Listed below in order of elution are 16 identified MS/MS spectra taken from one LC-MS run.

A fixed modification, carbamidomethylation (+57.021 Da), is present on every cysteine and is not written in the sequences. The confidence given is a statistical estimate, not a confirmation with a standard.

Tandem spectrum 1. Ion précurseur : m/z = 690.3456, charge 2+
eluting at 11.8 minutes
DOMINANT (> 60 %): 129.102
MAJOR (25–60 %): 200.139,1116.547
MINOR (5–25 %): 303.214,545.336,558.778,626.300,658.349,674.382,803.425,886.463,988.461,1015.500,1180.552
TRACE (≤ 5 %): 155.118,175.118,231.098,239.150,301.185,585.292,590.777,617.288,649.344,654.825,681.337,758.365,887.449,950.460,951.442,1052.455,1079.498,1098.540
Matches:
  AKTEM(+15.99)EELERK - 99%
What each peak is: 129.102: y1-H2O, 200.139: b2, 301.185: b3, 303.214: y2, 545.336: y4, 558.778: y9-CH4SO²⁺, 590.777: y9²⁺, 617.288: b10²⁺, 654.825: y10²⁺, 658.349: prec-CH4SO²⁺, 674.382: y5, 681.337: prec-H2O²⁺, 803.425: y6, 886.463: y7-CH4SO, 950.460: y7, 1015.500: y8-CH4SO, 1079.498: y8, 1116.547: y9-CH4SO, 1180.552: y9

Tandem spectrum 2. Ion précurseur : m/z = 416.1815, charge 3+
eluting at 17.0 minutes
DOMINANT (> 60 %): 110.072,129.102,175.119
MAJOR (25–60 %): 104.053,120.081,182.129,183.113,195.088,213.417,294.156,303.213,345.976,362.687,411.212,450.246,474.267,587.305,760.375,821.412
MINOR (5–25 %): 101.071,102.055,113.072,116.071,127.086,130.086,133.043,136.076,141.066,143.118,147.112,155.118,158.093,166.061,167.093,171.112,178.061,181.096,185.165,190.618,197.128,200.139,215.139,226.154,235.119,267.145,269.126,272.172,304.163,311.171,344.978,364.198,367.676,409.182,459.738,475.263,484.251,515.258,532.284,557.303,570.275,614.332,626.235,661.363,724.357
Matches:
  GHVDCGM(+15.99)GLER - 99%
What each peak is: 102.055: E immonium, 104.053: M immonium, 110.072: H immonium, 133.043: C(cam) immonium, 158.093: y1-NH3, 167.093: a2, 175.119: y1, 195.088: b2, 294.156: b3, 304.163: y2, 409.182: b4, 474.267: y4, 557.303: y5-CH4SO, 626.235: b6

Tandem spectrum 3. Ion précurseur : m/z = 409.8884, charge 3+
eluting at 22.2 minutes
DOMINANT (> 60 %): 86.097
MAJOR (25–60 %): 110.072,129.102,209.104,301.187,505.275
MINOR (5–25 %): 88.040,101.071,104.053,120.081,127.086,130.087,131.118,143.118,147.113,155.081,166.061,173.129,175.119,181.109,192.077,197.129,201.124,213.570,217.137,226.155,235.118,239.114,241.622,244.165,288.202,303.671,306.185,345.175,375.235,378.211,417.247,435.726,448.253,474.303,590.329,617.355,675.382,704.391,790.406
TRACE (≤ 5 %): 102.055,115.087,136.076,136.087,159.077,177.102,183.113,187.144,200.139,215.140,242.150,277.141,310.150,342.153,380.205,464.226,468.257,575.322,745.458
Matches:
  AHTKDGLGFGPK - 99%
What each peak is: 86.097: L/I immonium, 88.040: D immonium, 110.072: H immonium, 120.081: F immonium, 127.086: int(GP-CO), 129.102: y1-H2O, 130.087: y1-NH3, 147.113: y1, 155.081: int(GP), 181.109: a2, 209.104: b2, 226.155: y2-H2O, 239.114: int(HT), 244.165: y2, 277.141: b5²⁺, 301.187: y3, 310.150: b3, 345.175: int(TKD), 448.253: y4, 505.275: y5, 675.382: y7, 790.406: y8

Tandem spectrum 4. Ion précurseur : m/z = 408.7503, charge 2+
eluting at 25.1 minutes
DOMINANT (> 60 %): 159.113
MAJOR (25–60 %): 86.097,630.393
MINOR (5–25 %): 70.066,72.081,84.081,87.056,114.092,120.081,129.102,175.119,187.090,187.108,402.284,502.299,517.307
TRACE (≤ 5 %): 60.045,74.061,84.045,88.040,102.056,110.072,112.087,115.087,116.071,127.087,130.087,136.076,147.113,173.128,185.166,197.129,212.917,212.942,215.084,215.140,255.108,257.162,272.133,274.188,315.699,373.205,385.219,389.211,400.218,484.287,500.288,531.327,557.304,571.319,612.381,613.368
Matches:
  SVLDRVK - 95%
What each peak is: 60.045: a1, 72.081: V immonium, 84.081: K-NH3 immonium, 86.097: L/I immonium, 88.040: D immonium, 112.087: R-NH3 immonium, 129.102: y1-H2O, 130.087: y1-NH3, 147.113: y1, 159.113: a2, 187.108: b2, 272.133: int(DR), 315.699: y5²⁺, 385.219: int(LDR), 402.284: y3, 484.287: int(VLDR), 500.288: y4-NH3, 517.307: y4, 571.319: b5, 612.381: y5-H2O, 613.368: y5-NH3, 630.393: y5

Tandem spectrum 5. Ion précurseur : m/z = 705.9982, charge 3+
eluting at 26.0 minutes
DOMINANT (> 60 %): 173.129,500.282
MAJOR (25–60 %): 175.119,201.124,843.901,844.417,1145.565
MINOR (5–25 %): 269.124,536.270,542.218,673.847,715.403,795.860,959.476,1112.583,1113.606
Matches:
  TVDNPGNTGDSVDESKPVER - 90%
What each peak is: 173.129: a2, 175.119: y1, 201.124: b2, 269.124: int(NPG), 500.282: y4, 542.218: int(PGNTGD), 715.403: y6, 843.901: y16²⁺, 959.476: y8, 1145.565: y10

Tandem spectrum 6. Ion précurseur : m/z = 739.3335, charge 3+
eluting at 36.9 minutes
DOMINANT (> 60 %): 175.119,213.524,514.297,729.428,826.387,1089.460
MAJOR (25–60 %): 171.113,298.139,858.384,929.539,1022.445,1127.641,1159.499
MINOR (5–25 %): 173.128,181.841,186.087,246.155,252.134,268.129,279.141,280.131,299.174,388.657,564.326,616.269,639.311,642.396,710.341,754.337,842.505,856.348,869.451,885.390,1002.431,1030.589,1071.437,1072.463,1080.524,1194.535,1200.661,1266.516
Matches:
  LGQSDPAM(+15.99)LQHHMDTYEAR - 99%
What each peak is: 171.113: b2, 175.119: y1, 246.155: y2, 299.174: b3, 639.311: y5, 754.337: y6, 826.387: y14-CH4SO²⁺, 858.384: y14²⁺, 885.390: y7, 1022.445: y8, 1159.499: y9

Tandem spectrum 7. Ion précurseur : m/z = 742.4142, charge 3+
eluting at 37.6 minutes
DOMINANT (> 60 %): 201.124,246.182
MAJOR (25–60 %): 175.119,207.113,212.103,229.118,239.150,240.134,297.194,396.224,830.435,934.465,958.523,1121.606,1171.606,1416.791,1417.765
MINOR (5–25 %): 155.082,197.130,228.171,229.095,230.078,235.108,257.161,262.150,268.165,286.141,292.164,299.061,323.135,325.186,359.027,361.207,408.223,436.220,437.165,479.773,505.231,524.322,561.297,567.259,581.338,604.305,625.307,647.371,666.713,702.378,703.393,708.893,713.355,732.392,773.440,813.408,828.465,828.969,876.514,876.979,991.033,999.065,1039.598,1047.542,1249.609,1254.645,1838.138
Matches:
  VEGPGIQKPVVYKQNNIDVK - 90%
What each peak is: 155.082: int(GP), 197.130: int(PV), 201.124: a2, 212.103: int(GPG), 228.171: y2-H2O, 229.095: int(NN), 229.118: b2, 246.182: y2, 257.161: int(QK), 268.165: int(PGI), 286.141: b3, 292.164: int(YK), 325.186: int(GPGI), 361.207: y3, 396.224: b8-H2O²⁺, 479.773: y8²⁺, 524.322: int(PGIQK), 561.297: y9²⁺, 647.371: y17³⁺, 702.378: y6, 708.893: y12²⁺, 813.408: y7-NH3, 828.465: y14-NH3²⁺, 830.435: y7, 958.523: y8, 999.065: y18²⁺, 1121.606: y9, 1416.791: y12

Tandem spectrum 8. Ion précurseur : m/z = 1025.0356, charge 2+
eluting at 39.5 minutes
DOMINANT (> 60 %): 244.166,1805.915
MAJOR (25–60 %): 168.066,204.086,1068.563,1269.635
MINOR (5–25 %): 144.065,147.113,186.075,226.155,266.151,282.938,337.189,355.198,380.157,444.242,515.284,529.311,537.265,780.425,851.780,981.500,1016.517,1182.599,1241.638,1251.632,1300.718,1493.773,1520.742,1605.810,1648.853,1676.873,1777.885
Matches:
  GTTLRPVEVDNSPPAAAEPK - 90%
What each peak is: 147.113: y1, 226.155: y2-H2O, 244.166: y2, 266.151: int(PPA), 337.189: int(PPAA), 355.198: b4-H2O, 444.242: y4, 515.284: y5, 529.311: b5, 537.265: int(PPAAAE), 780.425: y8, 981.500: y10, 1016.517: prec-NH3²⁺, 1068.563: b10, 1182.599: b11, 1251.632: b12-H2O, 1269.635: b12, 1520.742: y15, 1605.810: b16, 1676.873: b17, 1805.915: b18

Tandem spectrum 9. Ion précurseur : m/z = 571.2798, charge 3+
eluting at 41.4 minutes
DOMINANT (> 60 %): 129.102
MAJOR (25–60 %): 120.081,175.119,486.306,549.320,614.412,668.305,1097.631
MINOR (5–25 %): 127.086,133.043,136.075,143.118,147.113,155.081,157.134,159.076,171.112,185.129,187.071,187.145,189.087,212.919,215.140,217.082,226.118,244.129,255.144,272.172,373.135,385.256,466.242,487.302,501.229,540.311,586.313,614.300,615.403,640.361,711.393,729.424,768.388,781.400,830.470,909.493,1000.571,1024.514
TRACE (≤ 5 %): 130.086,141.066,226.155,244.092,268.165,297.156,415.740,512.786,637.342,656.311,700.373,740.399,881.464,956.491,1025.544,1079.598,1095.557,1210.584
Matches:
  IASETDADKLAMYQR - 99%
What each peak is: 136.075: Y immonium, 157.134: a2, 175.119: y1, 185.129: b2, 466.242: y3, 656.311: y11²⁺, 781.400: y6, 909.493: y7, 1024.514: y8, 1095.557: y9, 1210.584: y10
Probably mixed in: KGEGEIPGLTDKTIPR (3+, m/z 570.99): 272.172: y2, 385.256: y3, 501.229: b5, 729.424: y6, 768.388: b8, 830.470: y7, 881.464: b9, 1000.571: y9, 1097.631: y10

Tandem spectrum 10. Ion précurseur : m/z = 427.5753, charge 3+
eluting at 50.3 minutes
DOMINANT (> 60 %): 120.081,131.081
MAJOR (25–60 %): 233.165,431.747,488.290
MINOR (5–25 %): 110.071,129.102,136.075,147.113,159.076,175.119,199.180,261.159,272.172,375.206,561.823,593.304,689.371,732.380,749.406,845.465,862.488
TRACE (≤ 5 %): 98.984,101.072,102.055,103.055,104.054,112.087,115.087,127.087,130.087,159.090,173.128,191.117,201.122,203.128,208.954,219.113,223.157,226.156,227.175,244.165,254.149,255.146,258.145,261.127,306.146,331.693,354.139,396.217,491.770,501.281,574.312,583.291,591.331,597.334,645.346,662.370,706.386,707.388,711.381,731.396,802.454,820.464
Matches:
  SAFLISAYRPR - 99%
What each peak is: 112.087: R-NH3 immonium, 120.081: F immonium, 131.081: a2, 136.075: Y immonium, 159.076: b2, 173.128: int(IS-CO), 175.119: y1, 191.117: int(AF-CO), 199.180: int(LI-CO), 201.122: int(IS), 219.113: int(AF), 227.175: int(LI), 233.165: int(FL-CO), 255.146: y2-NH3, 261.159: int(FL), 272.172: y2, 306.146: b3, 331.693: y5²⁺, 375.206: y6²⁺, 431.747: y7²⁺, 488.290: y8²⁺, 561.823: y9²⁺, 574.312: y4-NH3, 591.331: y4, 645.346: y5-NH3, 662.370: y5, 731.396: y6-H2O, 732.380: y6-NH3, 749.406: y6, 845.465: y7-NH3, 862.488: y7

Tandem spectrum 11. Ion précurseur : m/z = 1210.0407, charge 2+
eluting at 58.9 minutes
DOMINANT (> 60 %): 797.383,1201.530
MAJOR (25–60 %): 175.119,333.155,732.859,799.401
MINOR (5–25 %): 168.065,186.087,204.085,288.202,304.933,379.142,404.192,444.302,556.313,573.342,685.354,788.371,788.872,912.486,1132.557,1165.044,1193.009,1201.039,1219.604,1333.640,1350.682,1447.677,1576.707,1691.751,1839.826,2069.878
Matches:
  NAFACFDENNSGYINEERLR - 99%
What each peak is: 175.119: y1, 186.087: b2, 288.202: y2, 333.155: b3, 379.142: int(FAC), 404.192: b4, 444.302: y3, 556.313: y4-NH3, 573.342: y4, 685.354: y5-NH3, 732.859: y12²⁺, 788.371: y13-H2O²⁺, 788.872: y13-NH3²⁺, 797.383: y13²⁺, 799.401: y6-NH3, 912.486: y7-NH3, 1201.039: prec-H2O²⁺, 1201.530: prec-NH3²⁺, 1219.604: y10-NH3, 1333.640: y11-NH3, 1350.682: y11, 1447.677: y12-NH3, 1691.751: y14-NH3, 2069.878: y17-NH3

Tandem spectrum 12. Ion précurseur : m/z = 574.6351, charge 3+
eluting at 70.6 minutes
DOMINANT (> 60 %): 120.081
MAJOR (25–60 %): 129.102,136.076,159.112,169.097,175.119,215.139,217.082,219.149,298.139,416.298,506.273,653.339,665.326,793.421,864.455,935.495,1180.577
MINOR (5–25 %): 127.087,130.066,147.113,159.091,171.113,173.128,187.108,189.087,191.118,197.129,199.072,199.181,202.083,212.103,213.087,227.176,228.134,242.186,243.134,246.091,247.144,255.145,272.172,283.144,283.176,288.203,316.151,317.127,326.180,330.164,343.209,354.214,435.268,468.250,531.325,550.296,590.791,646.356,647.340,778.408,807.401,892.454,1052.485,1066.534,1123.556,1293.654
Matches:
  VSEILGGMAAFDDLRK - 99%
What each peak is: 120.081: F immonium, 129.102: y1-H2O, 147.113: y1, 159.112: a2, 169.097: b2-H2O, 171.113: int(LG), 187.108: b2, 189.087: int(SE-CO), 199.072: int(SE-H2O), 199.181: int(IL-CO), 215.139: int(EI-CO), 217.082: int(SE), 227.176: int(IL), 228.134: int(LGG), 243.134: int(EI), 246.091: int(GGM), 298.139: b3-H2O, 316.151: b3, 317.127: int(GGMA), 330.164: int(SEI), 416.298: y3, 468.250: y8²⁺, 531.325: y4, 590.791: y11²⁺, 646.356: y5, 647.340: y12²⁺, 793.421: y6, 864.455: y7, 935.495: y8, 1066.534: y9, 1123.556: y10, 1180.577: y11, 1293.654: y12

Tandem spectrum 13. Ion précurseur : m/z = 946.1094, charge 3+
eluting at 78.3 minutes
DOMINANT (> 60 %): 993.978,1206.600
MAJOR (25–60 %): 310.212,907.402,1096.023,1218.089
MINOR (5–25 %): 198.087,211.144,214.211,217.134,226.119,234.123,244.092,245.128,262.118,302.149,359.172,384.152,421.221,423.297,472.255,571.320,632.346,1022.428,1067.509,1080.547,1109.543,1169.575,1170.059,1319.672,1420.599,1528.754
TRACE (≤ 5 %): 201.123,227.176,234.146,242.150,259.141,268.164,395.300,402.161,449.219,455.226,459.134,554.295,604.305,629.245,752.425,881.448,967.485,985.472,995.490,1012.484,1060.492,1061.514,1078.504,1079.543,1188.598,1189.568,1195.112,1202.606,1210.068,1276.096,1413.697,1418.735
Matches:
  GTGADPFGFPTLVRPWDDGSNSMANAR - 90%
What each peak is: 198.087: b3-H2O, 244.092: int(GAD), 302.149: int(PFG), 384.152: b5-H2O, 402.161: b5, 449.219: int(PFGF), 907.402: y9, 985.472: b19-NH3²⁺, 993.978: b19²⁺, 1022.428: y10, 1067.509: y19²⁺, 1096.023: y20²⁺, 1169.575: y21²⁺, 1218.089: y22²⁺, 1420.599: y13

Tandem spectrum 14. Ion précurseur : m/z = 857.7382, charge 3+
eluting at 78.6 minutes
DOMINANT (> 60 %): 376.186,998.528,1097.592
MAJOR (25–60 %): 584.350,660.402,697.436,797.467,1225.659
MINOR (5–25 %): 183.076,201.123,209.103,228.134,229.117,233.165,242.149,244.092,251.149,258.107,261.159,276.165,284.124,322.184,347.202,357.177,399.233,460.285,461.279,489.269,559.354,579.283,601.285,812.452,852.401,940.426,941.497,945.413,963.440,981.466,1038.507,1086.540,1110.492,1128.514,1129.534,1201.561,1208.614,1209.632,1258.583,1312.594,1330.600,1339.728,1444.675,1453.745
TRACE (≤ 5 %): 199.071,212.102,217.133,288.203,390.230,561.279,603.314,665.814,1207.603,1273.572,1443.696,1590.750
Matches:
  EAGLAHLCEFIEDCEHTVLATR - 99%
What each peak is: 183.076: b2-H2O, 242.149: int(AGL), 258.107: b3, 276.165: y2, 322.184: int(LAH), 347.202: y3, 390.230: y7-H2O²⁺, 399.233: y7²⁺, 460.285: y4, 559.354: y5, 561.279: b6-H2O, 579.283: b6, 601.285: y10²⁺, 660.402: y6, 665.814: y11²⁺, 797.467: y7, 852.401: b8, 940.426: y15²⁺, 963.440: b9-H2O, 1086.540: y9, 1110.492: b10-H2O, 1128.514: b10, 1201.561: y10, 1312.594: y11-H2O, 1330.600: y11, 1443.696: y12, 1590.750: y13

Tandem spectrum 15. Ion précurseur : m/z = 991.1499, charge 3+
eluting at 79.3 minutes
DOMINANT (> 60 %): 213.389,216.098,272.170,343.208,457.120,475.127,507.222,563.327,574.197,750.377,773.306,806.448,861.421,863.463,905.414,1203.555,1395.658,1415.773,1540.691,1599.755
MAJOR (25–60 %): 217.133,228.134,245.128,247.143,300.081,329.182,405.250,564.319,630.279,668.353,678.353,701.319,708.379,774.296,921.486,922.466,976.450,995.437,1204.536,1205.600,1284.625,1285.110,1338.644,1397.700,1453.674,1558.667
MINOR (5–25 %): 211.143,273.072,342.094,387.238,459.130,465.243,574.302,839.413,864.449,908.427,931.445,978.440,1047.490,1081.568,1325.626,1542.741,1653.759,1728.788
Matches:
  KLYPFFDVAYQGFGSGCIDKDAFGLR - 90%
What each peak is: 387.238: b3-H2O, 405.250: b3, 563.327: y5, 678.353: y6, 806.448: y7, 921.486: y8, 1081.568: b9, 1338.644: y12, 1395.658: y13, 1542.741: y14, 1599.755: y15

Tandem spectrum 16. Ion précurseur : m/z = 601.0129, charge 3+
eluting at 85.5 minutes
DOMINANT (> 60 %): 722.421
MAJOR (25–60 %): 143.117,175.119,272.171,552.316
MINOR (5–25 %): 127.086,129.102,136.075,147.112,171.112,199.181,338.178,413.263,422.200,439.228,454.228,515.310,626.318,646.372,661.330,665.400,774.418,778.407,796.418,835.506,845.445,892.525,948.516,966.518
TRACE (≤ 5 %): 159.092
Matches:
  TPGIGEAIGLGIGIITYR - 99%
What each peak is: 136.075: Y immonium, 171.112: a2, 175.119: y1, 338.178: y2, 422.200: y3-NH3, 439.228: y3, 454.228: int(PGIGE), 552.316: y4, 626.318: b7, 665.400: y5, 722.421: y6, 778.407: b9-H2O, 796.418: b9, 835.506: y7, 892.525: y8, 948.516: b11-H2O, 966.518: b11

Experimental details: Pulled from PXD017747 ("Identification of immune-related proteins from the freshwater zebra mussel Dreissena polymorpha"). Organism: Dreissena polymorpha. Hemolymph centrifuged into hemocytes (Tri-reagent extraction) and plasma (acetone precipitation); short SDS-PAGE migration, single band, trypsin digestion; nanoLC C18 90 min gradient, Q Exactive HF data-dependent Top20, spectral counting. Enzymatic digestion was performed using trypsin. Spectrometer: Q Exactive HF.